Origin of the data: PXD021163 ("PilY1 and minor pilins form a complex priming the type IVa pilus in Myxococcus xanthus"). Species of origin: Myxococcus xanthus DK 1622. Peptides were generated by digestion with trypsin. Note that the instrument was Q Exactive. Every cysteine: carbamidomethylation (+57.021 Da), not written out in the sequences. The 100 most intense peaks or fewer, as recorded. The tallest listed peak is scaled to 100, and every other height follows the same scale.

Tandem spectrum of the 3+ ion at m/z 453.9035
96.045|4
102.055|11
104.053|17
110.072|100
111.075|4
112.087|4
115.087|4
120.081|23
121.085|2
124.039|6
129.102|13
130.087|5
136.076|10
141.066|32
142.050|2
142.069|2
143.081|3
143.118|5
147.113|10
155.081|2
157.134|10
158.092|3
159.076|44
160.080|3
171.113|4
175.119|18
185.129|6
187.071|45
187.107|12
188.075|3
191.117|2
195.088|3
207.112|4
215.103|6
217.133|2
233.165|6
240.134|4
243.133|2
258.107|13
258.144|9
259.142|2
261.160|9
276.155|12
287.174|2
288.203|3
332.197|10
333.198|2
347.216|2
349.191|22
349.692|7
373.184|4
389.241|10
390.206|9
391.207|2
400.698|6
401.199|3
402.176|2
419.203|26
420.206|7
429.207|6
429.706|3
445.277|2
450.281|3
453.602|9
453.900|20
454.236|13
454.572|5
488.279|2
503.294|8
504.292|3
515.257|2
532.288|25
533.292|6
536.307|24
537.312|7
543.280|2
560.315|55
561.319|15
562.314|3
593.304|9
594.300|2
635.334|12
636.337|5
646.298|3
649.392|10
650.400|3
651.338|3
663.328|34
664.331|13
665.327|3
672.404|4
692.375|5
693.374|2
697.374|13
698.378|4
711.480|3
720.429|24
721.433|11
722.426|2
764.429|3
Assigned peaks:
175.12: y1 +R
390.21: y3 +NT
503.29: y4 +I
560.32: y5 +G
697.37: y6 +H
349.19: y6(2+)
419.20: b3 +RFD
532.29: b4 +L
663.33: b5 +M
400.70: b6(2+) +H
429.21: b7(2+) +G
158.09: y1-17
259.14: y2-17
373.18: y3-17
402.18: b3-17
515.26: b4-17
646.30: b5-17
504.29: a4
635.33: a5
453.90: parent(3+)
143.12: int. GI-28
171.11: int. GI
195.09: int. HG
104.05: imm M
110.07: imm H
112.09: imm R-17
120.08: imm F
111.08: imm H iso1
121.09: imm F iso1
349.69: y6(2+) iso1
391.21: y3 iso1
401.20: b6(2+) iso1
420.21: b3 iso1
429.71: b7(2+) iso1
454.24: parent(3+) iso1
454.57: parent(3+) iso2
533.29: b4 iso1
561.32: y5 iso1
636.34: a5 iso1
664.33: b5 iso1
698.38: y6 iso1
Peptide candidates: {"RFDLMHGINTR": "firm, 99%"}
Mass error: +0.7 ppm
Matched intensity: 53%
Protein match: Oxidoreductase, short chain dehydrogenase/reductase family (MXAN_7310, Q1CW00)
Taxon: Myxococcus xanthus
Precursor neutral mass: 1358.689 Da
Residues the ladder does not order: R1-D3, N9-T10
Probably mixed in: GEAIFLEK (2+), giving y1 147.11, b2 187.07, b3 258.11, y2 276.16, y3 389.24, y4 536.31, y5 649.39, y6 720.43